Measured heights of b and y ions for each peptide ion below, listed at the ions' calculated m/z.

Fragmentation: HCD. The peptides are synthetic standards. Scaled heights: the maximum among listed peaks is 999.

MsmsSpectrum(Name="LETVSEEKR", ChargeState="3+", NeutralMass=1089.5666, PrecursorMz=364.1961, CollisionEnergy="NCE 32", data=[(175.1190, 350, "y1"), (243.1339, 50, "b2"), (303.2139, 260, "y2"), (324.6692, 230, "y5++"), (374.2034, 80, "y6++"), (424.7273, 60, "y7++"), (432.2565, 190, "y3"), (489.2485, 50, "y8++"), (561.2991, 120, "y4"), (648.3311, 999, "y5"), (747.3995, 190, "y6")])

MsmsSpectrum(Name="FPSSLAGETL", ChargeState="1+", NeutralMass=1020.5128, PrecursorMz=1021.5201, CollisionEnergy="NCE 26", data=[(245.1284, 70, "b2"), (532.2766, 440, "b5"), (603.3137, 719, "b6"), (660.3351, 240, "b7"), (690.3668, 70, "y7"), (789.3777, 999, "b8"), (874.4517, 190, "y9"), (890.4254, 539, "b9")])

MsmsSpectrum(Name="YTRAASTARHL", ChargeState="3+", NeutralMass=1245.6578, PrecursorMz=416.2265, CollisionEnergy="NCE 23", data=[(132.1019, 170, "y1"), (246.6319, 30, "b4++"), (248.6532, 40, "y4++"), (265.1183, 20, "b2"), (269.1608, 30, "y2"), (282.1505, 90, "b5++"), (299.1770, 130, "y5++"), (325.6665, 50, "b6++"), (342.6930, 180, "y6++"), (376.1903, 10, "b7++"), (378.2116, 30, "y7++"), (413.7301, 20, "y8++"), (421.2194, 30, "b3"), (425.2619, 120, "y3"), (489.7594, 240, "b9++"), (491.7807, 130, "y9++"), (496.2990, 350, "y4"), (542.3045, 679, "y10++"), (558.2889, 999, "b10++"), (563.2936, 180, "b5"), (597.3467, 230, "y5"), (650.3256, 140, "b6"), (684.3787, 150, "y6"), (751.3734, 40, "b7"), (978.5115, 20, "b9")])

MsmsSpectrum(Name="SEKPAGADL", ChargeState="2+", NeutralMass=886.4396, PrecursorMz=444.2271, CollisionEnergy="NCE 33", data=[(132.1019, 999, "y1"), (217.0819, 250, "b2"), (247.1288, 639, "y2"), (285.6477, 20, "b6++"), (318.1660, 10, "y3"), (321.1663, 20, "b7++"), (345.1768, 60, "b3"), (375.1874, 20, "y4"), (378.6798, 30, "b8++"), (442.2296, 40, "b4"), (446.2245, 30, "y5"), (513.2667, 80, "b5"), (543.2773, 220, "y6"), (570.2882, 200, "b6"), (641.3253, 240, "b7"), (671.3723, 470, "y7"), (756.3522, 450, "b8"), (800.4149, 30, "y8")])

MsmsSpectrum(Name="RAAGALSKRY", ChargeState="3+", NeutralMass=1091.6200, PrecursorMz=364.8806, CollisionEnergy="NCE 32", data=[(228.1455, 40, "b2"), (233.6423, 20, "y3++"), (277.1583, 100, "y4++"), (299.1826, 50, "b3"), (333.7003, 30, "y5++"), (338.1823, 100, "y2"), (356.2041, 629, "b4"), (427.2412, 999, "b5"), (466.2773, 220, "y3"), (540.3253, 90, "b6"), (553.3093, 999, "y4"), (627.3573, 20, "b7"), (666.3933, 170, "y5"), (737.4304, 20, "y6")])